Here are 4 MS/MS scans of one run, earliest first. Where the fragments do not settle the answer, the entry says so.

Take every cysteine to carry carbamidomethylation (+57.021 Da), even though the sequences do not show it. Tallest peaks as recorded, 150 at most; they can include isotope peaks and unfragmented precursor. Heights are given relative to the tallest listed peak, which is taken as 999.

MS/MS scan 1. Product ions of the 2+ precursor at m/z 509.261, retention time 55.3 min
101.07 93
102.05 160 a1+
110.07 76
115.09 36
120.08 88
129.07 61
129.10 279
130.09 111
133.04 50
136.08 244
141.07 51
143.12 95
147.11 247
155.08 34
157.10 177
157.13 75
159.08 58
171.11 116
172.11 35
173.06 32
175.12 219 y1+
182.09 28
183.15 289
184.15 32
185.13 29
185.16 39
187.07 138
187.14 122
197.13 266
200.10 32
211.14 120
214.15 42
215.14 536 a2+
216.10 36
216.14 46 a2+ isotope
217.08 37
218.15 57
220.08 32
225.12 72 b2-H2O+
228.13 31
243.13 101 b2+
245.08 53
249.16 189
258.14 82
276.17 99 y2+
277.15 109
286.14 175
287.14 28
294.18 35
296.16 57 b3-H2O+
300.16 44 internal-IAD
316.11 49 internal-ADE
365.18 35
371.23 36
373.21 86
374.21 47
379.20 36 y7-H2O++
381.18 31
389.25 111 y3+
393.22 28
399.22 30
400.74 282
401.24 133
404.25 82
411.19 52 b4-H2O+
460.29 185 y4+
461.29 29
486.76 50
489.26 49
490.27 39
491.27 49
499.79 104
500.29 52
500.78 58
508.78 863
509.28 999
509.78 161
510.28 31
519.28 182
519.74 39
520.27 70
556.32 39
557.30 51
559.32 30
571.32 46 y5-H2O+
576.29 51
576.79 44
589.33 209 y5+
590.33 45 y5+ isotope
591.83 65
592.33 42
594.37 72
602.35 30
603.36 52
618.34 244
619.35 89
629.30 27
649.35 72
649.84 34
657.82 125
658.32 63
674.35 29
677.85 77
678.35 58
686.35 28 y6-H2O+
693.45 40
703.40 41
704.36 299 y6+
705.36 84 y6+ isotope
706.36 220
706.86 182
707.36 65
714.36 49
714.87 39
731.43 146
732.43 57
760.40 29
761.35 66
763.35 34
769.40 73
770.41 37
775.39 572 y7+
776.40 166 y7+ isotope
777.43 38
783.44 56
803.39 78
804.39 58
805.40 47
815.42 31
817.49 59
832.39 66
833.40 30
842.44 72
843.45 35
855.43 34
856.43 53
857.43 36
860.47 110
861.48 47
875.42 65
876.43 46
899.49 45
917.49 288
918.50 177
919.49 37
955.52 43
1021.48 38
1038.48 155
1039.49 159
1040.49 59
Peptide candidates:
  EIADEALTR - almost certain, 98%
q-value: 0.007

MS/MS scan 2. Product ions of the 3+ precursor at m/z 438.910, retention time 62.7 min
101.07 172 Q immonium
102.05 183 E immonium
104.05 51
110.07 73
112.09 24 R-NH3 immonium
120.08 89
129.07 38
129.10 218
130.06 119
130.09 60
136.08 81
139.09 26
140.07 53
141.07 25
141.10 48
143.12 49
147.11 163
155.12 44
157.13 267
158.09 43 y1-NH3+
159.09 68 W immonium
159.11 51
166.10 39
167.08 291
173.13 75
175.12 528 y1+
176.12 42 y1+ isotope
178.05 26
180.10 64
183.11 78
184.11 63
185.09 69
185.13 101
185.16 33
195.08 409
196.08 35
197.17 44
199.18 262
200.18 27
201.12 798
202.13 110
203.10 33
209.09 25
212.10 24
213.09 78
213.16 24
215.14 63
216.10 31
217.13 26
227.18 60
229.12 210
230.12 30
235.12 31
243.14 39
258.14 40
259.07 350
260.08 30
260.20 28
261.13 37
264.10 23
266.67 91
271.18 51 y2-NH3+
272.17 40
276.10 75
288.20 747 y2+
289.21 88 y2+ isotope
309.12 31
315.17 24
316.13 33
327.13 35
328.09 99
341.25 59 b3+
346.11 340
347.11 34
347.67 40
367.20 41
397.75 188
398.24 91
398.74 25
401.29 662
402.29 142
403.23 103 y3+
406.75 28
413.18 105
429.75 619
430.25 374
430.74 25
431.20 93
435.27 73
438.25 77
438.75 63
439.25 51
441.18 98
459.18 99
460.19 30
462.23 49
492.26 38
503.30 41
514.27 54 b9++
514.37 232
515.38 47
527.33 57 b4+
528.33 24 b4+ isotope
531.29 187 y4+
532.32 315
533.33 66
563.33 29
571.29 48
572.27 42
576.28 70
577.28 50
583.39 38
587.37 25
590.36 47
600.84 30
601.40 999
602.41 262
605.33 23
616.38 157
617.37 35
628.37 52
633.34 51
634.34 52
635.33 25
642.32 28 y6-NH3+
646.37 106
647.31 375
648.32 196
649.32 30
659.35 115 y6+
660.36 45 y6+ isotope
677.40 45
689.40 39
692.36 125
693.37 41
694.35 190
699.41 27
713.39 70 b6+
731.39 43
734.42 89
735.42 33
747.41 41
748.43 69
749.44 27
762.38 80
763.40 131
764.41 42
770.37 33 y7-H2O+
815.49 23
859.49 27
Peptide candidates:
  KVLWEGAQDIR - highly likely, 95%
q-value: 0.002
Species: Rhizobium johnstonii

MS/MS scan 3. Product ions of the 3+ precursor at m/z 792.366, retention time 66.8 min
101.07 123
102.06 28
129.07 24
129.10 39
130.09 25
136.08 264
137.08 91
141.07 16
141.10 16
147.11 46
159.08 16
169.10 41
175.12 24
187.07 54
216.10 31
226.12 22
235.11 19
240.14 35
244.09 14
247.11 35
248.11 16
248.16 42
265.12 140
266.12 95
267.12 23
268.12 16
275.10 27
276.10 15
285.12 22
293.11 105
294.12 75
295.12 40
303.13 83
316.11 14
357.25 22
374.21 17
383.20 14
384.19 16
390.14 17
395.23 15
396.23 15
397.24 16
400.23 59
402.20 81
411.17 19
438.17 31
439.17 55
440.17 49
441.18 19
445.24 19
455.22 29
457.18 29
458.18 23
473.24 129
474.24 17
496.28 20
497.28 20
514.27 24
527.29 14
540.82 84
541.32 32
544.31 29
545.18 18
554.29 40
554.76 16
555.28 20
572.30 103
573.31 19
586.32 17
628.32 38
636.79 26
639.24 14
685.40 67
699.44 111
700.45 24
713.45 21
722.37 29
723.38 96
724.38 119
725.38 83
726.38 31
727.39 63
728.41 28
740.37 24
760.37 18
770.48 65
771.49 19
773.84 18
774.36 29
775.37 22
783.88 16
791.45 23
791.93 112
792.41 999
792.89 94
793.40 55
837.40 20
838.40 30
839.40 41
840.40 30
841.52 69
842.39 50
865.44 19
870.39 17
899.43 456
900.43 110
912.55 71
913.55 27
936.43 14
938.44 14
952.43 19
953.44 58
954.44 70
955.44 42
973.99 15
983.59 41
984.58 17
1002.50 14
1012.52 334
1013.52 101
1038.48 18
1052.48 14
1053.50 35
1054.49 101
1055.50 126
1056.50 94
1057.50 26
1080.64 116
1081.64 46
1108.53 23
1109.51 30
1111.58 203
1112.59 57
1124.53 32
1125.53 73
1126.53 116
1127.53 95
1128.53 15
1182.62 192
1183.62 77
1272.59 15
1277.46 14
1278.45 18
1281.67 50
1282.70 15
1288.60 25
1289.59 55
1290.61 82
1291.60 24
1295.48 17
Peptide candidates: unidentified
Some peaks fit a peptide that may have been co-isolated: SSQVAVLGDVNNPQR [z=2] - 175.12 [y1+]; 303.13 [b3+]; 400.23 [y3+]; 402.20 [b4+]; 473.24 [b5+]; 514.27 [y4+]; 572.30 [b6+]; 628.32 [y5+]; 727.39 [y6+]; 899.43 [y8+]; 1012.52 [y9+]; 1111.58 [y10+]; 1182.62 [y11+]

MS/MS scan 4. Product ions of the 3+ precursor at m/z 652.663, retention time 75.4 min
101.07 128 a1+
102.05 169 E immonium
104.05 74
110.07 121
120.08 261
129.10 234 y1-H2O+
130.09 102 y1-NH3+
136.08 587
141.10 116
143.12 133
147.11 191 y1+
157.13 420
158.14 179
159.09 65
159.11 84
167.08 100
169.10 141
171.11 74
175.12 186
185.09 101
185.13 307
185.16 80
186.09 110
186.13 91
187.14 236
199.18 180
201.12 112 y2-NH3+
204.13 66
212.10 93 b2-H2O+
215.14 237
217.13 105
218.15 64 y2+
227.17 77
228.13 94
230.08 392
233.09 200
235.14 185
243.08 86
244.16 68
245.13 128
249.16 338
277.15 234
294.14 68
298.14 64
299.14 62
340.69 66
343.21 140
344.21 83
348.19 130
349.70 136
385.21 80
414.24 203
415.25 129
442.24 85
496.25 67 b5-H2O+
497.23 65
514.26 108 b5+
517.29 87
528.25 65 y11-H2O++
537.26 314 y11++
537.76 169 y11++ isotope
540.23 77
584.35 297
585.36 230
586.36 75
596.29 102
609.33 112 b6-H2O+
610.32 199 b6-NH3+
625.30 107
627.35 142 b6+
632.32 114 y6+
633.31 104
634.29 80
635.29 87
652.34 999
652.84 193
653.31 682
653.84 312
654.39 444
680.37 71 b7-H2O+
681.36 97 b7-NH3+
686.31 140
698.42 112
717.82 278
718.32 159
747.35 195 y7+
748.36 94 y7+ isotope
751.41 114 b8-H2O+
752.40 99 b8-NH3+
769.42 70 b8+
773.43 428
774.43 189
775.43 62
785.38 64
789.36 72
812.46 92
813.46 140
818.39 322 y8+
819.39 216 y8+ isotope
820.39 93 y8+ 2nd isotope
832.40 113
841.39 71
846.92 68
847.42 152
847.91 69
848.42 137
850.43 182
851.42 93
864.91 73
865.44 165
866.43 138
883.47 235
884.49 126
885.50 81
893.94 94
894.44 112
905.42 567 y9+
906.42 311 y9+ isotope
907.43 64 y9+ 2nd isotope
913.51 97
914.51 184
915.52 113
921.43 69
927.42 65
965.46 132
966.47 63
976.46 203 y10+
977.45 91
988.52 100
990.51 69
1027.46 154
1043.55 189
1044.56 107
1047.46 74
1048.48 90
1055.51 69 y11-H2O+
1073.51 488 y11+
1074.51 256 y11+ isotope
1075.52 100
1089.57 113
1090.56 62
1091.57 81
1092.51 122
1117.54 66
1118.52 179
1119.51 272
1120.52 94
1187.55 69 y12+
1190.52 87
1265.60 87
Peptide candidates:
  QTVANLAANPASADDGELAK - highly likely, 90%
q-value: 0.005

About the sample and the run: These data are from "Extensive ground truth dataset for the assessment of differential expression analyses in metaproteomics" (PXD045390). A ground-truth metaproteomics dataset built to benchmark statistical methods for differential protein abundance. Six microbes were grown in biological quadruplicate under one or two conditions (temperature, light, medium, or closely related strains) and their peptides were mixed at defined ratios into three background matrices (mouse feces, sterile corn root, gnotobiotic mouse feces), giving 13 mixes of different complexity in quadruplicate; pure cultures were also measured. Digestion enzyme: trypsin. Measured on Orbitrap Exploris 480 (HCD).